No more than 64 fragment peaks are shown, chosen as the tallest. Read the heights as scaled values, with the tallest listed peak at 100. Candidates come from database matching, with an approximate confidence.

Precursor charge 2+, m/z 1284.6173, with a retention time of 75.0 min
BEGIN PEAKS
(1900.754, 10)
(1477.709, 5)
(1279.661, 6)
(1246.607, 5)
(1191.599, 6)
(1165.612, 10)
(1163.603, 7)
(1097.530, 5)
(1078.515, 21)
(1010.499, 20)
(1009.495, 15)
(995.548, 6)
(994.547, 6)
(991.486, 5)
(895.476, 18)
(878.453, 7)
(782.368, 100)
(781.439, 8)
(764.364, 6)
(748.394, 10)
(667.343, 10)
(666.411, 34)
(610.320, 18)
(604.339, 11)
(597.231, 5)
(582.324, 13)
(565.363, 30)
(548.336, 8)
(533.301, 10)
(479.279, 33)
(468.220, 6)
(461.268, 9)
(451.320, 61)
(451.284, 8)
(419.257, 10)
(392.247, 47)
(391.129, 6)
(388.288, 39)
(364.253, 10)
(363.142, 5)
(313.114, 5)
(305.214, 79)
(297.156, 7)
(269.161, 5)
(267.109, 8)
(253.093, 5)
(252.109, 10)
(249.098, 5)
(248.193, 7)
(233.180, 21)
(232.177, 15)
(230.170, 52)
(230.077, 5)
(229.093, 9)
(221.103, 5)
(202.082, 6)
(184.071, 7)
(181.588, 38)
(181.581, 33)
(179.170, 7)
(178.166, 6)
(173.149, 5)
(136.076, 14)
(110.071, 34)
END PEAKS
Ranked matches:
- [+304.2071]-SSMGDINS[+79.9663]INGNVNDTNK[+304.2071] (99%)
Modified residues: a TMTpro tag on the N-terminus, phosphorylation on S8 and a TMTpro tag on K18
Molecular formula: C89[13C]14H173N26[15N]4O41PS
Calculated mass: 2567.2184 Da
Backbone bonds with an ion: 14 of 17
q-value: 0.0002
Taxon: Plasmodium falciparum
Neutral mass: 2567.220 Da
Stretches of unproven order: I6-N7, S8-I9, G11-N12
Annotated peaks: 451.320 (y1), 565.363 (y2), 666.411 (y3), 781.439 (y4), 895.476 (y5), 994.547 (y6), 1165.612 (y8), 1279.661 (y9), 392.247 (b1), 479.279 (b2), 610.320 (b3), 667.343 (b4), 782.368 (b5), 1009.495 (b7), 548.336 (y2-NH3), 878.453 (y5-NH3), 461.268 (b2-H2O), 764.364 (b5-H2O), 991.486 (b7-H2O), 1078.515 (b8-H3PO4), 1191.599 (b9-H3PO4), 364.253 (a1), 451.284 (a2), 582.324 (a3), 202.082 (internal ND-CO), 230.077 (internal ND), 391.129 (internal SMGD), 305.214 (whole tag), 995.548 (y6 isotope)

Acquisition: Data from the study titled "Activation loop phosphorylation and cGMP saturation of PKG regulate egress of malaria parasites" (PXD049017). Organism(s): Plasmodium falciparum 3D7. Sample conditions: strain: 3D7; material: schizonts; treatment: compound 2 for 2 h then washout for 15 min; extract: phosphopeptides (SMOAC TiO2 and Fe-NTA), high pH reversed-phase fraction; tmt mix: PKG-GFP control, pkg T695A and pkg T695E lines (rapamycin treated), 3 biological x 2 technical replicates; fraction: 4. Digested with trypsin. The measurements used Orbitrap Eclipse as the mass spectrometer and HCD for fragmentation.